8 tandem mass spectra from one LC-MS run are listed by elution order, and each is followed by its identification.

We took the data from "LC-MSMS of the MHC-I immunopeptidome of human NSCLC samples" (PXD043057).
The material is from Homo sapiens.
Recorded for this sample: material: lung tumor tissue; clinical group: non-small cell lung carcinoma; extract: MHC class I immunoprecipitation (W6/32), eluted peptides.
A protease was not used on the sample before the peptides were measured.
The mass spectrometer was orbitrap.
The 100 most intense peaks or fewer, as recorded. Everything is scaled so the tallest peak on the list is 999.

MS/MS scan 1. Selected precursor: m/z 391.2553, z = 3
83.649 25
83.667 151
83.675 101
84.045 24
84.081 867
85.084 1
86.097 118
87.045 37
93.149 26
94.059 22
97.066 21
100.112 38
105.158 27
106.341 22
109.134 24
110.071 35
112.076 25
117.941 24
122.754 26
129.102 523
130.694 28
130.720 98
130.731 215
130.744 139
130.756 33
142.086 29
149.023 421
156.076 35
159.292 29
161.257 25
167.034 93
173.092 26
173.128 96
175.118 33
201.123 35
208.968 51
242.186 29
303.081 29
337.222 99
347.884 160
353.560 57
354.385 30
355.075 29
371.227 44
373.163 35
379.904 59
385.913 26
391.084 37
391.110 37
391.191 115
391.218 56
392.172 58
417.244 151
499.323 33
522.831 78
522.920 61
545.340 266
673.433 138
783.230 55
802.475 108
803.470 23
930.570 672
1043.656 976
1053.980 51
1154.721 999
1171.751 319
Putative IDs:
* KLKEKKERL | very strong
Bond coverage: 6 of 8
Precursor neutral mass: 1170.744 Da
Fragment annotation:
immonium E-H2O: 84.045
immonium K-NH3: 84.081
immonium K-NH3 13C: 85.084
immonium L/I: 86.097
b2: 242.186
y5(2+): 337.222
internal-LKE: 371.227
y3: 417.244
b4: 499.323
y4: 545.340
y5: 673.433
y6: 802.475
y7: 930.570
y8: 1043.656
prec: 1171.751

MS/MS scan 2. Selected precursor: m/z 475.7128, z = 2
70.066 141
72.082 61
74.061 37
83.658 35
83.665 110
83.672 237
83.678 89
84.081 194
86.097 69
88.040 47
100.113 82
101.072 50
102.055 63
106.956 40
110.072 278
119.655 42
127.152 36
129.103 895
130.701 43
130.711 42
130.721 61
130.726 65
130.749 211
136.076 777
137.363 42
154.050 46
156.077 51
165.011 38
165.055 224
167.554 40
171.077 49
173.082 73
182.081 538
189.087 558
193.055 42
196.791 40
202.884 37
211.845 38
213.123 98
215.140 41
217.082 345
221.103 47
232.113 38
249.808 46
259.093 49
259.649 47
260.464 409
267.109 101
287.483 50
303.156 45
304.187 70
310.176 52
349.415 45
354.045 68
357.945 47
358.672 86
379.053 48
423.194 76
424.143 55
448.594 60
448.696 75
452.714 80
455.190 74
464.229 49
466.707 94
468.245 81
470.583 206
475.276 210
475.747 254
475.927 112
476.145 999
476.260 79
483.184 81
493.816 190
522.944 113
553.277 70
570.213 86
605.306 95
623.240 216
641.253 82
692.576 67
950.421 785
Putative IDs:
* SEEHSAKY | very strong
Bond coverage: 6 of 7
Precursor neutral mass: 949.411 Da
Fragment annotation:
immonium K-NH3: 84.081
immonium E: 102.055
immonium H: 110.072
immonium Y: 136.076
y1: 182.081
a2: 189.087
b2: 217.082
y5(2+): 303.156
y2: 310.176
y6-H2O(2+): 358.672
y7-H2O(2+): 423.194
a4: 455.190
prec-H2O(2+): 466.707
y4: 468.245
b4: 483.184
b5: 570.213
y5: 605.306
b6-H2O: 623.240
b6: 641.253
prec: 950.421

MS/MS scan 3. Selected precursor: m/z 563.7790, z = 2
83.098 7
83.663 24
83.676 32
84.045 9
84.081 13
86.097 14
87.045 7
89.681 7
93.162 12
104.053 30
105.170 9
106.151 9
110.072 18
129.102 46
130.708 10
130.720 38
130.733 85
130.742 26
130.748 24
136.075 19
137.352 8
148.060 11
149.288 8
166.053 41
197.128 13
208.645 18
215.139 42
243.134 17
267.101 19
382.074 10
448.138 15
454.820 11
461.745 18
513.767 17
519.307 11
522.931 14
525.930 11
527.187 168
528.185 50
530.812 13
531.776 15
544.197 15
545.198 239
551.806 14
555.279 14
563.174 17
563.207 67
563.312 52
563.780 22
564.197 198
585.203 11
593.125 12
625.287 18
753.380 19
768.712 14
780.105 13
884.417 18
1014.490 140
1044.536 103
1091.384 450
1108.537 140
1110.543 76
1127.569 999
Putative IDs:
* ELMKKTETM(ox) | strong
Bond coverage: 5 of 8
Precursor neutral mass: 1125.543 Da
Fragment annotation:
immonium E-H2O: 84.045
immonium K-NH3: 84.081
immonium L/I: 86.097
immonium M: 104.053
y1: 166.053
a2: 215.139
b2: 243.134
y2: 267.101
prec-CH4SO(2+): 531.776
prec(2+): 563.780
y5: 625.287
y6: 753.380
y7: 884.417

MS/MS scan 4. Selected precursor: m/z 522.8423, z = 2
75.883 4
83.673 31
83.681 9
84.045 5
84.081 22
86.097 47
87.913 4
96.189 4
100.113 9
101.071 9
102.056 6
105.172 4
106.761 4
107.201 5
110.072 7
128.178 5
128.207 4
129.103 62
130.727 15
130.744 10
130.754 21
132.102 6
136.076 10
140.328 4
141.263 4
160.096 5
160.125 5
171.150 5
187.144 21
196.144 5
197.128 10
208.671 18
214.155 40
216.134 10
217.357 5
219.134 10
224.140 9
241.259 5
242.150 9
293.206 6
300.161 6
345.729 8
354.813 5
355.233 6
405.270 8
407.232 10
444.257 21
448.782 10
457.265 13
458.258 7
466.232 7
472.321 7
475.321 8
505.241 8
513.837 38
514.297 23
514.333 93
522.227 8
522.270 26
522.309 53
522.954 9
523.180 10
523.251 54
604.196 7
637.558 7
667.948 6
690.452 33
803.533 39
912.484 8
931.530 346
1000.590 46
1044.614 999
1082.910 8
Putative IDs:
* QLISKKKSL | strong
Bond coverage: 5 of 8
Precursor neutral mass: 1043.670 Da
Fragment annotation:
immonium Q-NH3: 84.045
immonium K-NH3: 84.081
immonium L/I: 86.097
a1: 101.071
y1: 132.102
a2: 214.155
y2: 219.134
b2-H2O: 224.140
b2: 242.150
y5-H2O(2+): 293.206
y6(2+): 345.729
b3: 355.233
b7-NH3(2+): 405.270
b8-NH3(2+): 448.782
y4: 475.321
prec-H2O(2+): 513.837
prec-NH3(2+): 514.333
y6: 690.452
y7: 803.533

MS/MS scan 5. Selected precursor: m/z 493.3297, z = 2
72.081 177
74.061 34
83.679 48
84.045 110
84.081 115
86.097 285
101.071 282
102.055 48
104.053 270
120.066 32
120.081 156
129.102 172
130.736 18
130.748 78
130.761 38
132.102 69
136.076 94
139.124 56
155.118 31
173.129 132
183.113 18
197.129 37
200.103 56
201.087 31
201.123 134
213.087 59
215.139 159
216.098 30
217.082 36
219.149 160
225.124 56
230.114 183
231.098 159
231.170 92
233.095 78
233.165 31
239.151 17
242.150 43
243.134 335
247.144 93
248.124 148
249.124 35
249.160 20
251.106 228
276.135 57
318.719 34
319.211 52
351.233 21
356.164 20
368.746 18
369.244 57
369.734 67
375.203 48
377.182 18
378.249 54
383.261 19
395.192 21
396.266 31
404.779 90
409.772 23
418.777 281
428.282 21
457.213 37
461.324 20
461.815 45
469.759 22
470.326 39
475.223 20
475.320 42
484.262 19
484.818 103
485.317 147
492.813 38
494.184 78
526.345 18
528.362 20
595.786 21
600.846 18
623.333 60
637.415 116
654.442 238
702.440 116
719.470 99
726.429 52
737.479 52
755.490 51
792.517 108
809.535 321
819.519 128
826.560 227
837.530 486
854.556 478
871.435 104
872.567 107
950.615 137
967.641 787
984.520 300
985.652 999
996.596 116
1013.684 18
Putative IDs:
* QKRLKTVL | strong
Bond coverage: 4 of 7
Precursor neutral mass: 984.645 Da
Fragment annotation:
immonium V: 72.081
immonium T: 74.061
immonium Q-NH3: 84.045
immonium K-NH3: 84.081
immonium L/I: 86.097
a1: 101.071
y1: 132.102
y2: 231.170
b2-H2O: 239.151
b5-H2O(2+): 318.719
b5-NH3(2+): 319.211
b6-H2O(2+): 369.244
b6-NH3(2+): 369.734
b6(2+): 378.249
b7-H2O(2+): 418.777
prec-NH3(2+): 484.818
b4: 526.345
b5-NH3: 637.415
b5: 654.442
b6-H2O: 737.479
b6: 755.490
a7: 826.560
b7-NH3: 837.530
b7: 854.556
prec: 985.652

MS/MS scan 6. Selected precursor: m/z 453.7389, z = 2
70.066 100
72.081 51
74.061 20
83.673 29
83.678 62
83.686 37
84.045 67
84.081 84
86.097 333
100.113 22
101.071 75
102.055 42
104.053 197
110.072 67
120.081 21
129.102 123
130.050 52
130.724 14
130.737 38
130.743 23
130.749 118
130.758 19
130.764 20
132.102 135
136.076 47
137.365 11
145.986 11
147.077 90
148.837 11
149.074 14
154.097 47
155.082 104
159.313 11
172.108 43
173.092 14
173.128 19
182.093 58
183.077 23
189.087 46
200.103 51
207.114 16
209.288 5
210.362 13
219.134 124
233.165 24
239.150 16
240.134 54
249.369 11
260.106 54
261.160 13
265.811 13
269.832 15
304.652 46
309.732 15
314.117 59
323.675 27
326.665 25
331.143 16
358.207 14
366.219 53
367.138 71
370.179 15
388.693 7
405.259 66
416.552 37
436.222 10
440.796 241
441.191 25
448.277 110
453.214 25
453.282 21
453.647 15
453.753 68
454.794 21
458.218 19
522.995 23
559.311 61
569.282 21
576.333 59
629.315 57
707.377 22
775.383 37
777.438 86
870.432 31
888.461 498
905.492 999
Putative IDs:
* QAMQKTSL | very strong
Bond coverage: 5 of 7
Precursor neutral mass: 905.463 Da
Fragment annotation:
immonium T: 74.061
immonium Q-NH3: 84.045
immonium K-NH3: 84.081
immonium L/I: 86.097
a1: 101.071
immonium M: 104.053
y1: 132.102
a2: 172.108
b2-H2O: 182.093
b2-NH3: 183.077
b2: 200.103
y2: 219.134
b3-NH3: 314.117
b3: 331.143
internal-QKT: 358.207
b4-H2O: 441.191
y4: 448.277
y5-NH3: 559.311
b5-H2O: 569.282
y5: 576.333
y6: 707.377
b7: 775.383

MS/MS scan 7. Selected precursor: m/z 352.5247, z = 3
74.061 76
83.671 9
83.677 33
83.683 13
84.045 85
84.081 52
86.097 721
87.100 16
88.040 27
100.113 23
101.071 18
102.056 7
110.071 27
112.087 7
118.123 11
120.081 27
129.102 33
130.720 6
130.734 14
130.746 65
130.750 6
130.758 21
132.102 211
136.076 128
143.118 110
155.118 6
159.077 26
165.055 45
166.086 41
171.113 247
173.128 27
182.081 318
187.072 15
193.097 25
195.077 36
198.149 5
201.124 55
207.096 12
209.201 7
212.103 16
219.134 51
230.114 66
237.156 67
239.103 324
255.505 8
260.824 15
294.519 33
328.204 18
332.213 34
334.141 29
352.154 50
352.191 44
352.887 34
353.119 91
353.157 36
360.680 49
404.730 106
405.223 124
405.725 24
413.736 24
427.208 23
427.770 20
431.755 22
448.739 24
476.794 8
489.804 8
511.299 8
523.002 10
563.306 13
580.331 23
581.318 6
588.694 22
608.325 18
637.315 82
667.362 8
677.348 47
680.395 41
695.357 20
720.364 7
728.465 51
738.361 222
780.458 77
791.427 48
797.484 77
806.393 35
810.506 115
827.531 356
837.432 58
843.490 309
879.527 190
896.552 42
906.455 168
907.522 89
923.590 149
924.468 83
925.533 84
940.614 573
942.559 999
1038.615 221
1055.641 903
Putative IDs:
* TQNHRTVSL | very strong
Bond coverage: 5 of 8
Precursor neutral mass: 1054.552 Da
Fragment annotation:
a1: 74.061
immonium Q-NH3: 84.045
immonium L/I: 86.097
immonium L/I 13C: 87.100
immonium Q: 101.071
immonium H: 110.071
immonium R-NH3: 112.087
y1: 132.102
y2-H2O: 201.124
b2-H2O: 212.103
y2: 219.134
b2: 230.114
b6-H2O(2+): 360.680
y7-H2O(2+): 404.730
y7(2+): 413.736
b5: 637.315
b6: 738.361
b7: 837.432
b8-H2O: 906.455
b8: 924.468

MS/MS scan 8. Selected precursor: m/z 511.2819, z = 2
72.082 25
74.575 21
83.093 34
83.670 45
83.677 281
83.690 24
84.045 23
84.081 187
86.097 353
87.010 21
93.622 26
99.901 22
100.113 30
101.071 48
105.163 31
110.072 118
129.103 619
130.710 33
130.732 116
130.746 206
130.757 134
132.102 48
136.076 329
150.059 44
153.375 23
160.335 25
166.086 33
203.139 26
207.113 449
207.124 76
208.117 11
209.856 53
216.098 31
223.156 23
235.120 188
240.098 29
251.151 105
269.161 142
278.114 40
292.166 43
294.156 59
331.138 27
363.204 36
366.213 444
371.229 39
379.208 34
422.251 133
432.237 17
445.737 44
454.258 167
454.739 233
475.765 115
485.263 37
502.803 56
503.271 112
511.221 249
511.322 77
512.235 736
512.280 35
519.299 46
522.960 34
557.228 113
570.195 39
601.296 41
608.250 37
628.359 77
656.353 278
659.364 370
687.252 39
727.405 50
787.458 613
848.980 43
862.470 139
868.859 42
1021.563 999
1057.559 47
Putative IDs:
* AYKGVHPHI | very strong
Bond coverage: 7 of 8
Precursor neutral mass: 1020.549 Da
Fragment annotation:
immonium V: 72.082
immonium K-NH3: 84.081
immonium L/I: 86.097
immonium H: 110.072
y1: 132.102
immonium Y: 136.076
a2: 207.113
internal-HP-CO: 207.124
a2 13C: 208.117
internal-HP: 235.120
y2-H2O: 251.151
y2: 269.161
internal-YK: 292.166
internal-GVH: 294.156
b3: 363.204
y3: 366.213
internal-KGVH: 422.251
b8(2+): 445.737
y8(2+): 475.765
y4-H2O: 485.263
y4: 503.271
b5: 519.299
a6: 628.359
b6: 656.353
y6: 659.364
y7: 787.458
prec: 1021.563